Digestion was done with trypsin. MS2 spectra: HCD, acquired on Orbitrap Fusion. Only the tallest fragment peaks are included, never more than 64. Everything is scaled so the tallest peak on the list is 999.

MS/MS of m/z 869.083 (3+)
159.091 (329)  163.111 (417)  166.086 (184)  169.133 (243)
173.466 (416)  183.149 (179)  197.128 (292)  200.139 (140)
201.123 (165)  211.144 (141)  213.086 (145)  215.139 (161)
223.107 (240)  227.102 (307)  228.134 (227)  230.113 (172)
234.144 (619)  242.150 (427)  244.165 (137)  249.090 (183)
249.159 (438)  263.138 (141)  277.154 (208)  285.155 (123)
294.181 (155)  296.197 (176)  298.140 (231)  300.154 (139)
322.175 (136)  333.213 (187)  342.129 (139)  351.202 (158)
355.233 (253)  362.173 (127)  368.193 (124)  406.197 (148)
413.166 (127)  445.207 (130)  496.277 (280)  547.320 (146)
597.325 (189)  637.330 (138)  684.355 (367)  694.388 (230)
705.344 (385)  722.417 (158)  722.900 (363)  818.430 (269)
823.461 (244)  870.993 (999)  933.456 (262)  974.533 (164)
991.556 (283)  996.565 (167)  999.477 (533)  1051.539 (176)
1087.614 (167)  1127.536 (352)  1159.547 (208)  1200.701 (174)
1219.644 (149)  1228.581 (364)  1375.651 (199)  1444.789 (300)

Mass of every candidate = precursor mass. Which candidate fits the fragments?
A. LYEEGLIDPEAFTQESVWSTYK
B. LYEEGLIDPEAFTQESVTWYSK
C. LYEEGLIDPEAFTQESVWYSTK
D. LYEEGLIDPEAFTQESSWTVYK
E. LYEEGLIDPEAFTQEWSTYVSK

It is E, LYEEGLIDPEAFTQEWSTYVSK.

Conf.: 0.99
Fragment assignments:
234.144: y2
333.213: y3
496.277: y4
597.325: y5
684.355: y6
999.477: y8
1127.536: y9
1228.581: y10
1375.651: y11
277.154: b2
406.197: b3
705.344: b6
818.430: b7
933.456: b8
1159.547: b10
249.159: a2
298.140: PEA internal
300.154: EGL internal
342.129: DPE internal
413.166: DPEA internal
445.207: PEAF internal
159.091: W immonium